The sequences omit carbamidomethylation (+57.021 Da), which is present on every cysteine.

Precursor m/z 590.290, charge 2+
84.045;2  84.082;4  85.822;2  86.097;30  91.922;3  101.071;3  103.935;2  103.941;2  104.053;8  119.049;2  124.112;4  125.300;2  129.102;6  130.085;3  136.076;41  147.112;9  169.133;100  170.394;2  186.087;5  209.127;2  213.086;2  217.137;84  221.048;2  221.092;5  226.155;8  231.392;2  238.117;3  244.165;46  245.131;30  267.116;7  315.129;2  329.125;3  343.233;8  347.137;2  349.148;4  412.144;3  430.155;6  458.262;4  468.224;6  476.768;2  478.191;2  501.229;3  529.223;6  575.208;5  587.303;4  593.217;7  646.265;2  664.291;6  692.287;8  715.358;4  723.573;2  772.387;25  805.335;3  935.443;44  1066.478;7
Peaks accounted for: y1 = 147.112, y2 = 244.165, y3 = 343.233, y4 = 458.262, y5 = 587.303, y6 = 715.358, y7 = 772.387, y8 = 935.443, y8 2+ = 468.224, y9 = 1066.478, b2 = 245.131, y1-H2O = 129.102, y1-NH3 = 130.085, y2-H2O = 226.155, a2 = 217.137, internal GQ = 186.087, internal YG = 221.092, internal GQE = 315.129, internal YGQ = 349.148, internal GQED = 430.155, internal YGQE = 478.191, immonium E-H2O = 84.045, immonium K-NH3 = 84.082, immonium L/I = 86.097, immonium Q = 101.071, immonium M = 104.053, immonium Y = 136.076
Possible sequences:
#1 LMYGQEDVPK (99%)
Modified residues: none; Formula: C52H82N12O17S; Share of listed intensity explained: 68%; Bonds covered: 9 of 9; Protein: Large ribosomal subunit protein mL45 (MRPL45, Q9BRJ2); Protein's organism: Homo sapiens; Measured neutral mass: 1178.565 Da

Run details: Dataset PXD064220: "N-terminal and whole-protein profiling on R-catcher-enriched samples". Derived from Homo sapiens. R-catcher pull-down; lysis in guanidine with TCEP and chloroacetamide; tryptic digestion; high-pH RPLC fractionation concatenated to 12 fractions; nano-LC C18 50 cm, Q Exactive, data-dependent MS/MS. Recorded for this sample: material: cell line lysate, R-catcher-enriched proteins; treatment: R-catcher pull-down (N-terminal arginylation binder); extract: whole-protein tryptic digest, high-pH RPLC fractionated; fraction: high-pH fraction 07. The protein sample was treated with trypsin for digestion. MS instrument: Q Exactive | fragmentation: HCD.